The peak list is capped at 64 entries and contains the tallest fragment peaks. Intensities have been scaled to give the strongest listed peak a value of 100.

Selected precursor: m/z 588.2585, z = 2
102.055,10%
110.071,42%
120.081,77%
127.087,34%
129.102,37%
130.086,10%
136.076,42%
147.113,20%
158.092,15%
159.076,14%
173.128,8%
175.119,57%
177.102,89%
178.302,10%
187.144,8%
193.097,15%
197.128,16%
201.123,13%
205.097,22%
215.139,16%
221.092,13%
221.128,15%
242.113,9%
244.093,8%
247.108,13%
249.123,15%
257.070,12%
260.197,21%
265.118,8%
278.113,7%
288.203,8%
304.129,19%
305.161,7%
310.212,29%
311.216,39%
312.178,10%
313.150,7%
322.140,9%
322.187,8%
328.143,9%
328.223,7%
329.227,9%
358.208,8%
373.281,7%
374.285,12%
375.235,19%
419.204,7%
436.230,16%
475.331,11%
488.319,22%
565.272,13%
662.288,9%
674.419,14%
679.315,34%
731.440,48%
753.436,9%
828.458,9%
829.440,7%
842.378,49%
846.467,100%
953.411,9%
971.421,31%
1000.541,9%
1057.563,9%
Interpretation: GFEYNENFR, 0.99
PTMs: none
Precursor mass error: -1.6 ppm
Cleavages seen: 7 of 8
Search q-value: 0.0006
Source protein: Ferritin (O3P69_000403, A0AAW0UX55)
Protein positions: 126-134
Stretches of unproven order: G1-F2
Peak annotations:
- a2, 177.102
- immonium F, 120.081
- y1, 175.119
- y6, 842.378
- immonium Y, 136.076
- y5, 679.315
- y7, 971.421
- b2, 205.097
- y3, 436.230
- y1-17, 158.092
- y4, 565.272
- immonium E, 102.055
- y7-18, 953.411
- y5-17, 662.288
- y2, 322.187
- y3-17, 419.204
- y2-17, 305.161

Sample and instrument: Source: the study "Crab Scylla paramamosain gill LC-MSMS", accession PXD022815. This one is from Scylla paramamosain. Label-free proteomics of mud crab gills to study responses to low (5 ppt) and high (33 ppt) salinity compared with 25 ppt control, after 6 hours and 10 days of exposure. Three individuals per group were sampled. Enzyme used for proteolysis: trypsin. Fragment spectra were generated by HCD and measured on Orbitrap Fusion Lumos.